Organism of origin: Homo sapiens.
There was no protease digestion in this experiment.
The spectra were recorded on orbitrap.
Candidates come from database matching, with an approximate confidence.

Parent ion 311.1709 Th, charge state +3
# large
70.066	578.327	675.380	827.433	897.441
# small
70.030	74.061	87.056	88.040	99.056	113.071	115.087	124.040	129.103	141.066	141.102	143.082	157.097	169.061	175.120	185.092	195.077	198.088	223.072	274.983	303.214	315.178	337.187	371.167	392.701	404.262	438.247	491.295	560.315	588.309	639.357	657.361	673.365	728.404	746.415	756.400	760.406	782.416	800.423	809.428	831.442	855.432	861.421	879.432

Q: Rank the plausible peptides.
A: NAAPSSTKR, probability 99%

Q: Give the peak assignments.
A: 70.07 P immonium | 74.06 T immonium | 87.06 a(1) | 115.09 internal AA-CO | 143.08 internal AA | 157.10 internal PS-CO | 169.06 b(2)-NH3 | 175.12 y(1) | 185.09 internal PS | 303.21 y(2) | 404.26 y(3) | 491.30 y(4) | 560.32 y(5)-H2O | 578.33 y(5) | 675.38 y(6) | 728.40 y(7)-H2O | 746.42 y(7) | 800.42 y(8)-NH3